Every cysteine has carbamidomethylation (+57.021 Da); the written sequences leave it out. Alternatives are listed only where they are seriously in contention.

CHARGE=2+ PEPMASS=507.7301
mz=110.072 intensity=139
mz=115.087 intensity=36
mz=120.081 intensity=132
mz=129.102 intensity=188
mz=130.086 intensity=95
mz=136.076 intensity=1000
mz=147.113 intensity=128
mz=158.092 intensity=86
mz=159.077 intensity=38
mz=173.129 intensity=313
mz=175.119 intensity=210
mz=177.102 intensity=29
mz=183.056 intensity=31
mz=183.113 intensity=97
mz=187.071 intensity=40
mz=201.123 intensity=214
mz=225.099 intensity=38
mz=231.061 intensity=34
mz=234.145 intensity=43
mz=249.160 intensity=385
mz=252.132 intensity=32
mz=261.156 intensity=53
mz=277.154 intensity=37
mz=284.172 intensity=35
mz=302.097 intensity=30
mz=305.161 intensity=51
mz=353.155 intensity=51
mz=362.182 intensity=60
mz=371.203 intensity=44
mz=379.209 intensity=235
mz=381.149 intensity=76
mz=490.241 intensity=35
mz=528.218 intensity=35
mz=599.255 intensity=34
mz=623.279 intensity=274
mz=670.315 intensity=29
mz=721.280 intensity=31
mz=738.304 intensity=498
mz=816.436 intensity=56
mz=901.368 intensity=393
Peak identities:
175.119  y1 +R
379.209  y3 +GF
623.279  y5 +DE
738.304  y6 +D
901.368  y7 +Y
277.154  b2 +IY
158.092  y1-NH3
305.161  y2-NH3
362.182  y3-NH3
490.241  y4-H2O
721.280  y6-NH3
249.160  a2
159.077  internal EG-CO
187.071  internal EG
231.061  internal DD
302.097  internal DEG
120.081  Imm-F
136.076  Imm-Y
Peptide matches:
* IYDDEGFR [98%]
PTMs: none
Calculated mass: 1013.4454 Da
Precursor error: +0.2 ppm
Share of listed intensity explained: 67%
Organism: Spodoptera frugiperda
Neutral mass: 1013.446 Da
Order not fixed by the main ion series: D4-E5, G6-F7

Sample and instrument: Species listed for the study: Spodoptera frugiperda and Trichoplusia ni. Experimental condition: strain: Sf21; material: cells; extract: tryptic peptides, high pH reversed-phase prefractionated; method: MaxQuant Andromeda peak list, HCD FTMS. The protease used was trypsin. Processing: isotope clusters collapsed and converted to charge 1; other peaks left as measured.